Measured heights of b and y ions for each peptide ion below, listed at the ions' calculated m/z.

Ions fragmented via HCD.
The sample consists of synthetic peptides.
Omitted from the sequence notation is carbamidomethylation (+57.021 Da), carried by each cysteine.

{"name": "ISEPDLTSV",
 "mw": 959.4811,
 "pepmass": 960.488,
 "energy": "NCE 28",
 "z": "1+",
 "mz_array": [201.123, 205.118, 306.166, 330.166, 419.250, 427.219, 542.246, 631.330, 655.330, 756.377, 760.372, 843.409, 847.404],
 "intensity_array": [33, 20, 26, 68, 34, 322, 206, 1000, 160, 197, 85, 88, 18],
 "label": ["b2+", "y2+", "y3+", "b3+", "y4+", "b4+", "b5+", "y6+", "b6+", "b7+", "y7+", "b8+", "y8+"]}

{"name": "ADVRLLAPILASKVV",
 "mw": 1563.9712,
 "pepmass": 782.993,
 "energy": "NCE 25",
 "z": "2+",
 "mz_array": [217.155, 345.250, 418.753, 432.282, 442.241, 475.295, 503.319, 531.837, 555.325, 567.356, 610.872, 616.403, 640.427, 668.409, 674.919, 689.961, 724.453, 739.446, 826.540, 897.577, 949.583, 1062.667, 1133.704, 1220.736, 1348.831],
 "intensity_array": [19, 57, 18, 62, 9, 23, 41, 87, 5, 91, 48, 24, 6, 48, 115, 801, 1000, 125, 41, 20, 79, 99, 155, 151, 18],
 "label": ["y2+", "y3+", "b8++", "y4+", "b4+", "b9++", "y5+", "b10++", "b5+", "b11++", "b12++", "y6+", "y12++", "b6+", "b13++", "y13++", "b14++", "b7+", "y8+", "y9+", "b9+", "b10+", "b11+", "b12+", "b13+"]}

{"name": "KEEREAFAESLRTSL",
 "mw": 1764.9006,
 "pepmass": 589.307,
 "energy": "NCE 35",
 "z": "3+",
 "mz_array": [132.102, 219.134, 372.188, 445.722, 476.283, 481.241, 676.399, 690.367, 743.368, 754.889, 805.441, 819.410, 876.479, 890.437, 961.474, 1023.547, 1223.627],
 "intensity_array": [196, 59, 84, 144, 81, 90, 627, 73, 79, 366, 481, 1000, 397, 109, 56, 79, 44],
 "label": ["y1+", "y2+", "b6++", "b7++", "y4+", "b8++", "y6+", "y12++", "b6+", "y13++", "y7+", "y14++", "y8+", "b7+", "b8+", "y9+", "y11+"]}

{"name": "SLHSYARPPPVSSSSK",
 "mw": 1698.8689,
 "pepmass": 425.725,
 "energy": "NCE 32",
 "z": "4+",
 "mz_array": [147.113, 201.123, 234.145, 272.477, 304.828, 321.177, 338.182, 408.209, 408.212, 425.214, 456.738, 495.241, 505.264, 553.791, 594.309, 603.325, 815.416],
 "intensity_array": [167, 49, 134, 25, 125, 104, 61, 357, 357, 43, 1000, 340, 223, 35, 50, 23, 21],
 "label": ["y1+", "b2+", "y2+", "b7+++", "b8+++", "y3+", "b3+", "y4+", "b7++", "b4+", "b8++", "y5+", "b9++", "b10++", "y6+", "b11++", "b7+"]}

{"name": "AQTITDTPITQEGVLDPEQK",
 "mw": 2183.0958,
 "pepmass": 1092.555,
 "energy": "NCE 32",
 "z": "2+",
 "mz_array": [147.113, 200.103, 275.171, 301.151, 404.214, 414.235, 501.267, 515.282, 616.294, 630.309, 727.380, 729.378, 731.357, 777.904, 828.446, 885.468, 1014.510, 1142.569, 1243.616, 1299.643, 1356.701, 1453.753, 1554.801, 1669.828, 1770.876, 1883.960, 1985.007],
 "intensity_array": [19, 255, 110, 334, 22, 31, 1000, 38, 173, 17, 48, 164, 63, 13, 44, 194, 114, 44, 169, 5, 36, 461, 97, 74, 119, 12, 8],
 "label": ["y1+", "b2+", "y2+", "b3+", "y3+", "b4+", "y4+", "b5+", "y5+", "b6+", "y13++", "y6+", "b7+", "y14++", "y7+", "y8+", "y9+", "y10+", "y11+", "b12+", "y12+", "y13+", "y14+", "y15+", "y16+", "y17+", "y18+"]}

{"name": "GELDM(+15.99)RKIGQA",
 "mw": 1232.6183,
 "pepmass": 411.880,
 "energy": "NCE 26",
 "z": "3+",
 "mz_array": [187.071, 218.114, 275.135, 300.155, 388.219, 410.229, 415.182, 467.742, 480.253, 524.284, 572.793, 588.806],
 "intensity_array": [519, 18, 25, 20, 19, 396, 17, 257, 75, 1000, 24, 35],
 "label": ["b2+", "y2+", "y3+", "b3+", "y4+", "y7++", "b4+", "y8++", "b8++", "y9++", "b10++", "y10++"]}

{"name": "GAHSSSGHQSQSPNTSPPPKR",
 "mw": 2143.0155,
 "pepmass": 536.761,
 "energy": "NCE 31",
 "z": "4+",
 "mz_array": [249.163, 266.125, 297.690, 341.206, 361.154, 391.730, 400.267, 425.184, 440.189, 454.864, 468.700, 488.547, 497.319, 576.245, 594.372, 648.339, 681.404, 681.793, 721.301, 732.317, 775.833, 782.452, 1151.482],
 "intensity_array": [52, 63, 432, 67, 52, 26, 52, 62, 21, 35, 34, 146, 336, 349, 1000, 35, 122, 282, 45, 112, 44, 56, 29],
 "label": ["y4++", "b3+", "y5++", "y6++", "b8++", "y7++", "y3+", "b9++", "b5+", "b14+++", "b10++", "b15+++", "y4+", "b12++", "y5+", "y12++", "y6+", "b14++", "b8+", "b15++", "b16++", "y7+", "b12+"]}

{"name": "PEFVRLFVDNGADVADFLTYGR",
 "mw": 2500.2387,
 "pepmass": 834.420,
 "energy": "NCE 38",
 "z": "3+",
 "mz_array": [175.119, 227.103, 232.140, 315.174, 374.171, 395.204, 445.250, 473.239, 494.784, 496.251, 552.298, 609.336, 629.341, 637.830, 730.862, 742.425, 756.404, 871.431, 889.493, 942.468, 988.561, 1041.536, 1064.545, 1103.588, 1138.079, 1156.563, 1202.600, 1217.631, 1227.600, 1274.653, 1284.622, 1398.665, 1460.717],
 "intensity_array": [284, 484, 104, 102, 194, 190, 129, 41, 64, 375, 128, 405, 239, 40, 53, 162, 1000, 659, 292, 1000, 276, 373, 69, 469, 46, 368, 48, 123, 70, 62, 75, 61, 257],
 "label": ["y1+", "b2+", "y2+", "b5++", "b3+", "y3+", "b7++", "b4+", "b8++", "y4+", "b9++", "y5+", "b5+", "b11++", "b13++", "b6+", "y6+", "y7+", "b7+", "y8+", "b8+", "y9+", "y19++", "b9+", "y20++", "y10+", "y21++", "b10+", "y11+", "b11+", "y12+", "y13+", "b13+"]}

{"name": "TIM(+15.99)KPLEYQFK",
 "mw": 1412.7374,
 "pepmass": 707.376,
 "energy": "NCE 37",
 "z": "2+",
 "mz_array": [147.113, 215.139, 294.181, 362.174, 422.240, 462.745, 526.792, 585.303, 587.322, 600.310, 714.346, 827.430, 829.449, 924.483, 992.512, 1052.578, 1199.613],
 "intensity_array": [196, 410, 356, 102, 121, 102, 36, 308, 12, 23, 195, 99, 29, 1000, 13, 147, 32],
 "label": ["y1+", "b2+", "y2+", "b3+", "y3+", "y7++", "y8++", "y4+", "b5+", "y9++", "y5+", "y6+", "b7+", "y7+", "b8+", "y8+", "y9+"]}

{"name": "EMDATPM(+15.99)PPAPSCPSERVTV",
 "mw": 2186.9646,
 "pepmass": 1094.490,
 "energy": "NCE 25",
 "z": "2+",
 "mz_array": [376.117, 447.154, 474.303, 548.202, 698.848, 787.431, 792.290, 820.892, 871.416, 947.461, 964.448, 985.426, 1034.494, 1035.950, 1057.433, 1131.546, 1299.636, 1396.689, 1640.777],
 "intensity_array": [14, 23, 38, 105, 257, 120, 186, 1000, 141, 44, 21, 79, 15, 67, 119, 296, 40, 318, 113],
 "label": ["b3+", "b4+", "y4+", "b5+", "y13++", "y7+", "b7+", "y15++", "y16++", "y8+", "y18++", "b18++", "y9+", "b19++", "b10+", "y10+", "y12+", "y13+", "y15+"]}

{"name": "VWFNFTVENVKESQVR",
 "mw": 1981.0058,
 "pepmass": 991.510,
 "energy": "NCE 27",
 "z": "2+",
 "mz_array": [175.119, 274.187, 286.155, 402.246, 433.223, 489.278, 547.266, 618.321, 644.846, 694.335, 718.381, 746.416, 775.402, 795.382, 845.484, 848.936, 854.920, 894.451, 941.976, 959.527, 1023.493, 1088.569, 1187.638, 1236.605, 1288.686, 1435.754, 1493.742, 1549.797, 1696.865, 1807.901],
 "intensity_array": [196, 60, 764, 58, 157, 319, 140, 322, 60, 185, 139, 431, 392, 76, 145, 1000, 39, 74, 309, 410, 31, 771, 447, 94, 765, 297, 70, 280, 216, 42],
 "label": ["y1+", "y2+", "b2+", "y3+", "b3+", "y4+", "b4+", "y5+", "y11++", "b5+", "y12++", "y6+", "y13++", "b6+", "y7+", "y14++", "b14++", "b7+", "y15++", "y8+", "b8+", "y9+", "y10+", "b10+", "y11+", "y12+", "b12+", "y13+", "y14+", "b15+"]}

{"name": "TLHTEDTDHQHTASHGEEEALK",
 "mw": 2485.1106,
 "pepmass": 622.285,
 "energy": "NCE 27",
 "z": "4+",
 "mz_array": [147.113, 215.139, 331.234, 352.198, 456.725, 525.250, 586.283, 597.275, 654.813, 678.631, 697.315, 712.314, 719.302, 742.981, 758.000, 775.383, 787.371, 787.845, 913.390],
 "intensity_array": [244, 159, 47, 287, 58, 358, 56, 436, 324, 151, 167, 917, 246, 293, 1000, 365, 72, 67, 158],
 "label": ["y1+", "b2+", "y3+", "b3+", "y8++", "y14+++", "y11++", "y16+++", "y12++", "y18+++", "b6+", "y19+++", "b19+++", "b20+++", "y20+++", "y7+", "y14++", "b14++", "b8+"]}